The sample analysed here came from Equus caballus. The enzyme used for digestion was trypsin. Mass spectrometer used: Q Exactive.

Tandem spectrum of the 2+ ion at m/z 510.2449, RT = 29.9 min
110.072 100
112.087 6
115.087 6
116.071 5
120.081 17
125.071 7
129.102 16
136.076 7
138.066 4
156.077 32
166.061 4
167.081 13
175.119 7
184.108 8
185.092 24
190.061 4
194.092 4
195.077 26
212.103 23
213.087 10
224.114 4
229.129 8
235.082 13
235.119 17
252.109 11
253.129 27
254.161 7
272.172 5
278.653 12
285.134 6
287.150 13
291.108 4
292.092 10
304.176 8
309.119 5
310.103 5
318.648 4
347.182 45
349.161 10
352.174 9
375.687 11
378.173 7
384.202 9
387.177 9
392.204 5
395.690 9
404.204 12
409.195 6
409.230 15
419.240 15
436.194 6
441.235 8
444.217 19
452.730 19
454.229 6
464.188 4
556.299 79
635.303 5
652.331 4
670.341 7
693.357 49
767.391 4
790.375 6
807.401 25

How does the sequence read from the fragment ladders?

Converting the precursor at m/z 510.2449 (2+) to neutral mass gives 1018.475 Da.

Series: y; read from: C-terminus; start: water plus a proton (19.018):
y1 156.077: +137.059 = H
y2 253.129: +97.052 = P
y3 409.230: +156.101 = R
y4 556.299: +147.069 = F
y5 693.357: +137.058 = H
y6 807.401: +114.044 = N
Whole peptide (MH+) minus the last y ion: 212.08 = possibly D + P (order not shown)

The b ions, taken from the N-terminus, build up from a proton (1.007):
b2 213.087: +212.080 = possibly D + P (order not shown)
b4 464.188: +251.101 = possibly H + N (order not shown)

Result: <212.080>NHFRPH, incomplete where a mass is shown.

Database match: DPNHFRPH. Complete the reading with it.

212.080: DP, 212.080 by calculation
Peptide mass: 1018.473 Da (calculated).

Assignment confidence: 99%
Matched peaks:
110.072 → Imm-H
556.299 → y4+
693.357 → y5+
347.182 → y5++
156.077 → y1+
253.129 → y2+
195.077 → b2-H2O+
807.401 → y6+
185.092 → a2+
212.103 → int. PN
444.217 → y7-NH3++
452.730 → y7++
120.081 → Imm-F
235.119 → y2-H2O+
409.230 → y3+
278.653 → y4++
404.204 → y6++
252.109 → int. NH
213.087 → b2+
349.161 → int. PNH
395.690 → y6-NH3++
184.108 → int. PN-CO
304.176 → int. FR
441.235 → int. HFR
254.161 → int. RP
285.134 → int. HF
790.375 → y6-NH3+
112.087 → Imm-R-NH3
436.194 → a4+
310.103 → b3-NH3+
309.119 → b3-H2O+
392.204 → y3-NH3+
224.114 → int. NH-CO
138.066 → y1-H2O+
464.188 → b4+
652.331 → int. PNHFR